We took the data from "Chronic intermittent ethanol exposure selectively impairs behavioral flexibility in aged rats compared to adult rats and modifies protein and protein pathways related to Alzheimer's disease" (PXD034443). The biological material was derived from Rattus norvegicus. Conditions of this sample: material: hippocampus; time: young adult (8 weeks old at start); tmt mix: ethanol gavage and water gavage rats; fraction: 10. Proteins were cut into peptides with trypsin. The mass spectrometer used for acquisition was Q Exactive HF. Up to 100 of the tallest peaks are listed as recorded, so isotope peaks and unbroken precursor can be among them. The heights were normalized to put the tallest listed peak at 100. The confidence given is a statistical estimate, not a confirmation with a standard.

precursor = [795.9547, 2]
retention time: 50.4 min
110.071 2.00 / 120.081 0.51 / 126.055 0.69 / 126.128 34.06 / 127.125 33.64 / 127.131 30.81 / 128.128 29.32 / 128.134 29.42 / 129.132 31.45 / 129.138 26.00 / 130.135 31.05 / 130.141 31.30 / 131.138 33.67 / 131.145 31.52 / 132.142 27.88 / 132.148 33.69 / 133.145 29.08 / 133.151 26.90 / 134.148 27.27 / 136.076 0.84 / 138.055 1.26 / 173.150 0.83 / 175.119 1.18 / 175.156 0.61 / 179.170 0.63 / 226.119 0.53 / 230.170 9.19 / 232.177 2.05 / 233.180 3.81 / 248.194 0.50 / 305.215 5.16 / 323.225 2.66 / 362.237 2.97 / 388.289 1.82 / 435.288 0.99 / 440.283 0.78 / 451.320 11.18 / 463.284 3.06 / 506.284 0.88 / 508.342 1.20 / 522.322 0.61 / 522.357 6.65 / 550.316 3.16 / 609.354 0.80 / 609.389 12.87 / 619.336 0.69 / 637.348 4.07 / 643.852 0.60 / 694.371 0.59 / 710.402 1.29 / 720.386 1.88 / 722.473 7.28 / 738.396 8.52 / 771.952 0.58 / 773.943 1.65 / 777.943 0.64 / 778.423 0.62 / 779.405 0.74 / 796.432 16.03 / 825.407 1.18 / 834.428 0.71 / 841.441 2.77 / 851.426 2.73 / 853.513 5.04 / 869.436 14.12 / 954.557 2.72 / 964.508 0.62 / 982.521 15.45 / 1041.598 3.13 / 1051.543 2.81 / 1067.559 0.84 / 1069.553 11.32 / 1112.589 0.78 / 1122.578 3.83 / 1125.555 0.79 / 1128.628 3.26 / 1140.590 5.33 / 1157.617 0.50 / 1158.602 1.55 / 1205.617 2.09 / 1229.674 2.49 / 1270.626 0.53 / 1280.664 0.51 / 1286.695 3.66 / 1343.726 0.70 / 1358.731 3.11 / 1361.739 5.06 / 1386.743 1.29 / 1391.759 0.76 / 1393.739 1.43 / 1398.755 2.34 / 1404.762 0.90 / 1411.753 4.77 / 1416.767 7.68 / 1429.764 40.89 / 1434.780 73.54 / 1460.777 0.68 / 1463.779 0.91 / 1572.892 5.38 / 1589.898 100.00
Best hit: [TMTpro]-GTSSTMLSAK[TMTpro] (confidence 0.99)
Formula: C55[13C]14H121N13[15N]4O22S
Calculated monoisotopic mass: 1589.8944 Da
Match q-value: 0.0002
From protein: Large ribosomal subunit protein mL37 (Mrpl37, Q6AXT0)
Location: 224-233
Organism: Rattus norvegicus
Order not fixed by the main ion series: none
Assignments: 126.128 -> reporter ion, 127.125 -> reporter ion, 127.131 -> reporter ion, 128.128 -> reporter ion, 128.134 -> reporter ion, 129.132 -> reporter ion, 129.138 -> reporter ion, 130.135 -> reporter ion, 130.141 -> reporter ion, 131.138 -> reporter ion, 131.145 -> reporter ion, 132.142 -> reporter ion, 132.148 -> reporter ion, 133.145 -> reporter ion, 133.151 -> reporter ion, 134.148 -> reporter ion, 305.215 -> cleaved tag, 362.237 -> b1, 435.288 -> a2, 451.320 -> y1, 463.284 -> b2, 522.322 -> a3, 522.357 -> y2, 550.316 -> b3, 609.354 -> a4, 609.389 -> y3, 619.336 -> b4-H2O, 637.348 -> b4, 710.402 -> a5, 720.386 -> b5-H2O, 722.473 -> y4, 738.396 -> b5, 841.441 -> a6, 851.426 -> b6-H2O, 853.513 -> y5, 869.436 -> b6, 954.557 -> y6, 964.508 -> b7-H2O, 982.521 -> b7, 1041.598 -> y7, 1051.543 -> b8-H2O, 1069.553 -> b8, 1112.589 -> a9, 1122.578 -> b9-H2O, 1128.628 -> y8, 1140.590 -> b9, 1229.674 -> y9